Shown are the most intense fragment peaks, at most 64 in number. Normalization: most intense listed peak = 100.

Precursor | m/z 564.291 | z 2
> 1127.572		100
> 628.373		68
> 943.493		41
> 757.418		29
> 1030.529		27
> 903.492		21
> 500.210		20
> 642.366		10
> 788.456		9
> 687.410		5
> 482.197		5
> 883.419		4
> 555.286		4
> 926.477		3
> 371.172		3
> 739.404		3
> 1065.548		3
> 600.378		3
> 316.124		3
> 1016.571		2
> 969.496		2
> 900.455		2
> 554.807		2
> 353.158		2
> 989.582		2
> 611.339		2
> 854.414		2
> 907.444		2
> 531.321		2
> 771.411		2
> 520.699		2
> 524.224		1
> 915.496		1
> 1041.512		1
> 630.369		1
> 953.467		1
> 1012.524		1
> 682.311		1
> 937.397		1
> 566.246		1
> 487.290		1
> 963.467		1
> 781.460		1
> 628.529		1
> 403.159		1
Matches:
  PSWEPSGLVR - 99%
PTMs: none
Calculated mass: 1126.5771 Da
Intensity explained: 78%
Bonds covered: 6 of 9
Source protein: Tetratricopeptide repeat domain containing protein (PDIGIT_LOCUS6816, A0A9W4UFI2)
Protein positions: 102-111
Protein's organism: Periconia digitata
Precursor neutral mass: 1126.567 Da
Annotation: {"b3-H2O": 353.158, "b3": 371.172, "SWE internal": 403.159, "b4-H2O": 482.197, "b4": 500.210, "y5": 531.321, "p-H2O^2": 555.286, "y6-NH3": 611.339, "y6": 628.373, "y7-H2O": 739.404, "y7": 757.418, "y8-NH3": 926.477, "y8": 943.493, "b9": 953.467, "y9-H2O": 1012.524, "y9": 1030.529, "p": 1127.572}

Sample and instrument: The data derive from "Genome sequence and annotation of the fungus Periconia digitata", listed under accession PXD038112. Material from Periconia digitata was analysed. Sample conditions: strain: Y3 (CNCM I-4278); material: mycelium. Proteolytic enzyme: trypsin. Mass spectrometer: timsTOF Pro.